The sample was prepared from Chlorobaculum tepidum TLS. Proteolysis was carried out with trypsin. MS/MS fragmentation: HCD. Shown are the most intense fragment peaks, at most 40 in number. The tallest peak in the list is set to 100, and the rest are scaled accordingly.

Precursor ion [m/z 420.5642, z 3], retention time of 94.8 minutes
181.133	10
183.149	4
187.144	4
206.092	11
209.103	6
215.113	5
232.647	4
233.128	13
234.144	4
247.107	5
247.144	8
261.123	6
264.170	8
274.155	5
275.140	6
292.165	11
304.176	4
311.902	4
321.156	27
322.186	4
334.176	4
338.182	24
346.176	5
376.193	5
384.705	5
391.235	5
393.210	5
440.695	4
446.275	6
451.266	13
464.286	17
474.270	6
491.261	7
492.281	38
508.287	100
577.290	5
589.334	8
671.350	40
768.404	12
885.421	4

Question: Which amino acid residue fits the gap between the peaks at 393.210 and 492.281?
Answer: The residue mass of valine (V) is 99.068, which matches the gap of 99.071.

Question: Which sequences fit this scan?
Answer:
- KYTVPYGLYR (prob. 99%)

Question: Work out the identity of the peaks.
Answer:
233.128 internal PY-CO
261.123 internal PY
264.170 a2
274.155 b2-H2O
275.140 b2-NH3
292.165 b2
321.156 y2-NH3
334.176 internal YGL
338.182 y2
384.705 y6^2+
393.210 b3
451.266 y3
464.286 a4
474.270 b4-H2O
491.261 y4-NH3
492.281 b4
508.287 y4
589.334 b5
671.350 y5
768.404 y6

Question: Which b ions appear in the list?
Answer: b2, b3, b4 and b5.

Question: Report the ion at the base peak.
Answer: m/z 508.287 is y4: the last 4 residues (GLYR), charge 1+.

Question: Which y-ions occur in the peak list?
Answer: y2, y3, y4, y5 and y6.

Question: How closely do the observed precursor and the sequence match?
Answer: Theory gives m/z 420.5643; the error is then -0.2 ppm.